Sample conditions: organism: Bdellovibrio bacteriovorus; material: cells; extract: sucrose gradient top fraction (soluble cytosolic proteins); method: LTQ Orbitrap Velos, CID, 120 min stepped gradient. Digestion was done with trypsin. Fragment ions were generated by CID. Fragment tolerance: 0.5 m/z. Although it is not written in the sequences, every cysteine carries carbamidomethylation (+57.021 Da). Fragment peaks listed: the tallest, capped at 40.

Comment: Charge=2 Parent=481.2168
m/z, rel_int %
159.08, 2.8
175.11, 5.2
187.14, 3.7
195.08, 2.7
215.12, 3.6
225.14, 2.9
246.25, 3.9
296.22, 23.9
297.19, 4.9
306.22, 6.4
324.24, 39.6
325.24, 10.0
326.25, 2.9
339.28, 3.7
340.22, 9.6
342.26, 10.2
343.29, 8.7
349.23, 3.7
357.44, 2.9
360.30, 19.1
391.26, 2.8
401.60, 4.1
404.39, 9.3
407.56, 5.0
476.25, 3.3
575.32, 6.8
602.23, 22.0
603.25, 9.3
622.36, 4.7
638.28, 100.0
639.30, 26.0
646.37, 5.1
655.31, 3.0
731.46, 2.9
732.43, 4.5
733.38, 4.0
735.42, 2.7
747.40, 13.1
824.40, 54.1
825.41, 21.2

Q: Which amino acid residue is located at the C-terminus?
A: R, arginine.

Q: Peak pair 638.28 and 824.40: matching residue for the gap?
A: The gap amounts to 186.12; the matching residue is tryptophan (W) at residue mass 186.08.

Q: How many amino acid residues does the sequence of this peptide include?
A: The peptide is 7 residues long.

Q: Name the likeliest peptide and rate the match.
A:
1) HWYDQGR (0.98)

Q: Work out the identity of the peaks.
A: y_1 175.11; y_3 360.30; y_5 638.28; y_6 824.40; b_2 324.24; b_4 602.23; y_2-NH3 215.12; y_3-H2O 342.26; b_2-H2O 306.22; a_2 296.22; Imm-W 159.08; b_4 M+1 603.25; y_5 M+1 639.30; y_6 M+1 825.41

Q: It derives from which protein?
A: Oligopeptidase B (B9G79_03490, A0A1Z3N5E9, Bdellovibrio bacteriovorus), residues 508 to 514.

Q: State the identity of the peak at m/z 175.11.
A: The signal at m/z 175.11 corresponds to y_1, namely the last residue (R), charge 1+.

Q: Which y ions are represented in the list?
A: y1, y3, y5 and y6.